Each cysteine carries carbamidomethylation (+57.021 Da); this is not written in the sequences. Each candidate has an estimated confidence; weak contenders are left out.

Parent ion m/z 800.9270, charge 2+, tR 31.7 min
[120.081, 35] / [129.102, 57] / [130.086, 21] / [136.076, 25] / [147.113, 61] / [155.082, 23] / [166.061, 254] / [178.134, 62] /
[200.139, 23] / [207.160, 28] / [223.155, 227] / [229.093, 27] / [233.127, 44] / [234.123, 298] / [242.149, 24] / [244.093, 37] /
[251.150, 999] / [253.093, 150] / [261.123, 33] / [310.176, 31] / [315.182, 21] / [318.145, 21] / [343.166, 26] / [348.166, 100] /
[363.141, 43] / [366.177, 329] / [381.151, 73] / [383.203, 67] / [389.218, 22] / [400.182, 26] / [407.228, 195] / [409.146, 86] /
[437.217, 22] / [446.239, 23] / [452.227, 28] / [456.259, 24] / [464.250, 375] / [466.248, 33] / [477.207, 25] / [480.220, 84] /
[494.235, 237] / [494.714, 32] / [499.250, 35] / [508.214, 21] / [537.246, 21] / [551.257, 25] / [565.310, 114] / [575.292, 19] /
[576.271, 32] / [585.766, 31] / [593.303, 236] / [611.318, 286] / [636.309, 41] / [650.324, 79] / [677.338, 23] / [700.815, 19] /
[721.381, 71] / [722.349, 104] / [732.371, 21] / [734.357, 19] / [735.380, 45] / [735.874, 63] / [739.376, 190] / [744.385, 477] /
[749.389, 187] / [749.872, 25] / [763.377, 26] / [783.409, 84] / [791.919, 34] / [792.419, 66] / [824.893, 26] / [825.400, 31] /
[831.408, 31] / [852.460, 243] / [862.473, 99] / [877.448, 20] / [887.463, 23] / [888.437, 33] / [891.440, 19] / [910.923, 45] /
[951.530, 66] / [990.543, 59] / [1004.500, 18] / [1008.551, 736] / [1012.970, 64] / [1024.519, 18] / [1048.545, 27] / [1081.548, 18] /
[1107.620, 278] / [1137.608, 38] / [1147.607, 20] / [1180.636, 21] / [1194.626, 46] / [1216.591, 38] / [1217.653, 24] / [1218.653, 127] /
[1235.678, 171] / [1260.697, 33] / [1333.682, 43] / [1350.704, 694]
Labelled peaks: 147.113 y_1 +K, 310.176 y_2 +Y, 407.228 y_3 +P, 464.250 y_4 +G, 611.318 y_5 +F, 739.376 y_6 +Q, 852.460 y_7 +I, 951.530 y_8 +V, 1008.551 y_9 +G, 1107.620 y_10 +V, 1235.678 y_11 +Q, 1350.704 y_12 +D, 744.385 y_13 2+ +H, 251.150 b_2 +LH, 366.177 b_3 +D, 494.235 b_4 +Q, 593.303 b_5 +V, 650.324 b_6 +G, 749.389 b_7 +V, 862.473 b_8 +I, 990.543 b_9 +Q, 1137.608 b_10 +F, 1194.626 b_11 +G, 129.102 y_1-H2O, 130.086 y_1-NH3, 389.218 y_3-H2O, 446.239 y_4-H2O, 722.349 y_6-NH3, 1218.653 y_11-NH3, 1333.682 y_12-NH3, 735.380 y_13-H2O 2+, 735.874 y_13-NH3 2+, 348.166 b_3-H2O, 477.207 b_4-NH3, 575.292 b_5-H2O, 576.271 b_5-NH3, 732.371 b_7-NH3, 223.155 a_2, 565.310 a_5, 791.919 p-H2O 2+, 792.419 p-NH3 2+, 155.082 internal GP, 233.127 internal PY-CO, 242.149 internal IQ, 244.093 internal DQ, 253.093 internal HD, 261.123 internal PY, 318.145 internal GPY, 381.151 internal HDQ, 400.182 internal DQVG, 480.220 internal HDQV, 120.081 Imm-F, 136.076 Imm-Y
Leading candidate: LHDQVGVIQFGPYK, probability 99%
PTMs: none; Calculated mass: 1599.8409 Da; Explained intensity: 79%; Organism: Homo sapiens; Neutral mass: 1599.839 Da

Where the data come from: The sample derives from Homo sapiens. Experimental condition: run type: fraction series; strain: Hep3B; material: cells; health: hepatocellular carcinoma; method: Q Exactive, data-dependent LC-MS/MS; fraction: fraction 11. The peptide ions were fragmented by HCD.